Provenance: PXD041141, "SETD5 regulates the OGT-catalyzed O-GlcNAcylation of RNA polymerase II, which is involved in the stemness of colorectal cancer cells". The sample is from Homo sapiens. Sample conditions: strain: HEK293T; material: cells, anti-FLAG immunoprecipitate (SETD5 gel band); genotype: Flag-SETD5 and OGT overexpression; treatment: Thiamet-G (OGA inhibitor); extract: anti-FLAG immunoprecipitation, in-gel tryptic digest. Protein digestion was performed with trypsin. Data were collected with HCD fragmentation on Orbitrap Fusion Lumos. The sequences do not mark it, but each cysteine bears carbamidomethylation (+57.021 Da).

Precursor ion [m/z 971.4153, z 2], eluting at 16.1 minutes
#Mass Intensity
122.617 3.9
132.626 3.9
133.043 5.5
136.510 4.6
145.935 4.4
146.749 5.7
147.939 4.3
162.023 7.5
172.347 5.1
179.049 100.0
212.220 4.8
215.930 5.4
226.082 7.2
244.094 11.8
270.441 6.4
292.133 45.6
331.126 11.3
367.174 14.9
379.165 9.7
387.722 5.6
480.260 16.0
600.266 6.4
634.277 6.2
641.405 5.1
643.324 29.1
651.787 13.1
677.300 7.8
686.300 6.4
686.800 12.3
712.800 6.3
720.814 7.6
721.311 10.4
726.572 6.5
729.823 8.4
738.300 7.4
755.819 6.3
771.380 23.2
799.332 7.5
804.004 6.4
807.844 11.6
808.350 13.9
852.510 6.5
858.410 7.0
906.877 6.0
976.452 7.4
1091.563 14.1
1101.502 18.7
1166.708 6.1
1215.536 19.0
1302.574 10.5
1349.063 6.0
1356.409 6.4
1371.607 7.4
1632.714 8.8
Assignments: [(179.049, "y1 +C"), (292.133, "y2 +I"), (379.165, "y3 +S"), (367.174, "b3 +TQH"), (480.260, "b4 +L"), (643.324, "b5 +Y"), (771.380, "b6 +Q"), (858.410, "b7 +S"), (1101.502, "b9 +NE"), (1215.536, "b10 +N"), (1302.574, "b11 +S"), (651.787, "b11++"), (1371.607, "b12-H2O"), (686.300, "b12-H2O++"), (686.800, "b12-NH3++"), (729.823, "b13-H2O++"), (1632.714, "b15-H2O"), (226.082, "internal NE-H2O"), (244.094, "internal NE"), (331.126, "internal SNE"), (133.043, "imm. C(cam)")]
Leading candidate: TQHLYQSNENSSSSSIC [high]
PTMs: only the fixed ones; Elemental formula: C77H120N24O33S; Monoisotopic mass: 1940.8170 Da; Explained intensity: 63%; Bonds covered: 11 of 16; Source protein: Histone-lysine N-methyltransferase SETD5 (SETD5, Q9C0A6); Residues the ladder does not order: T1-H3, N8-E9